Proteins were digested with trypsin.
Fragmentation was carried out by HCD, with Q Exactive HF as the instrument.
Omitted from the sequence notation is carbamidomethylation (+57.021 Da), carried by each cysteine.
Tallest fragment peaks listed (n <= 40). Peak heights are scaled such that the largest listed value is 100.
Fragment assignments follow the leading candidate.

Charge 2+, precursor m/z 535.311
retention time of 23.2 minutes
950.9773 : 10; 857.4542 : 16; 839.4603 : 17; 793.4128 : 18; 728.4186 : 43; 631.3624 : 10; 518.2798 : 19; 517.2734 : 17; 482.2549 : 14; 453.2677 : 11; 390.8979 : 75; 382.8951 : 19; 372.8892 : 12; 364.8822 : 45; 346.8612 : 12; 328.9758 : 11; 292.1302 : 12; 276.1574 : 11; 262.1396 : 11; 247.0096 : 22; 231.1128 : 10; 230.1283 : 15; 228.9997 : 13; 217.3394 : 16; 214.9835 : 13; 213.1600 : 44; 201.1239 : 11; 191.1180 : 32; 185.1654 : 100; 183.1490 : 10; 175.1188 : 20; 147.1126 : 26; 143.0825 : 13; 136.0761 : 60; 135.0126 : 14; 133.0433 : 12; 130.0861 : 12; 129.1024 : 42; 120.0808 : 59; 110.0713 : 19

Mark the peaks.
147.1126 y1, 276.1574 y2, 518.2798 y4, 631.3624 y5, 728.4186 y6, 857.4542 y7, 213.1600 b2, 129.1024 y1-H2O, 130.0861 y1-NH3, 839.4603 y7-H2O, 185.1654 a2, 453.2677 EPLL internal

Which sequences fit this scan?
{"IVEPLLEEK": "99%"}